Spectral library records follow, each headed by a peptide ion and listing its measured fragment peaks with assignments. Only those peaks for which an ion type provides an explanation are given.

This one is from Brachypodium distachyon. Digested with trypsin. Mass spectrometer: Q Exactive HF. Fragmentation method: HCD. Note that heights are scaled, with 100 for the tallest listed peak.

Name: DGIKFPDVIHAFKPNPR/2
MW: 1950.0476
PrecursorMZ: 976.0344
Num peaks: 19
175.12 20 y1
286.14 18 b3
414.24 14 b4
483.27 33 y4
533.30 11 a5
543.29 28 b5-H2O
561.30 59 b5
611.36 12 y5
695.88 13 y12^2
769.42 12 y13^2
829.47 14 y7
833.46 9 y14^2
833.96 11 y14^2+i
918.52 14 y16^2
966.52 24 y8
1079.61 16 y9
1178.67 13 y10
1390.76 100 y12
1537.84 30 y13
Probability correct: 0.99

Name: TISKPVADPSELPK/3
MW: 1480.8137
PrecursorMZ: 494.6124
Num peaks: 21
129.10 44 y1-H2O
130.09 3 y1-NH3
147.11 6 y1
187.14 100 a2
197.13 9 b2-H2O
215.14 10 b2
216.13 14 SK internal
226.15 4 y2-H2O
244.17 23 y2
268.17 4 PVA internal
314.14 7 PSE internal
335.69 5 y6^2
357.25 5 y3
383.19 14 PVAD internal
427.22 6 PSEL internal
526.78 4 y10^2
573.32 6 y5
670.38 21 y6
785.40 3 y7
856.45 7 y8
1052.56 12 y10
Probability correct: 0.99

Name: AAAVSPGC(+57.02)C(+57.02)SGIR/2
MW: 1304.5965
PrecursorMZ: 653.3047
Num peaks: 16
115.09 13 a2
143.08 37 b2
169.10 17 VS-H2O internal
175.12 31 y1
187.11 11 VS internal
214.12 85 b3
240.13 9 AVS-H2O internal
258.15 12 AVS internal
285.19 21 a4
313.19 11 b4
453.70 31 y8^2
497.21 9 y9^2
809.34 15 y7
906.39 100 y8
993.42 78 y9
1092.48 9 y10
Probability correct: 0.99

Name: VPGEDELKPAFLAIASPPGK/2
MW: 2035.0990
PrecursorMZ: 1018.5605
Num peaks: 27
120.08 4 imm F
129.10 17 y1-H2O
147.11 5 y1
197.13 5 b2
254.15 7 b3
284.12 5 PGE internal
301.19 12 y3
380.23 8 y4-H2O
398.24 100 y4
399.15 8 PGED internal
485.27 19 y5
498.21 8 b5
500.29 4 PAFLA internal
528.19 5 PGEDE internal
556.31 8 y6
627.26 6 b6
641.28 5 PGEDEL internal
712.35 7 a7
740.33 12 b7
868.44 20 b8
969.03 7 y19^2
1009.55 4 prec-H2O^2
1168.67 26 y12
1296.75 7 y13
1480.80 4 b14
1551.83 4 b15
1638.86 11 b16
Probability correct: 0.99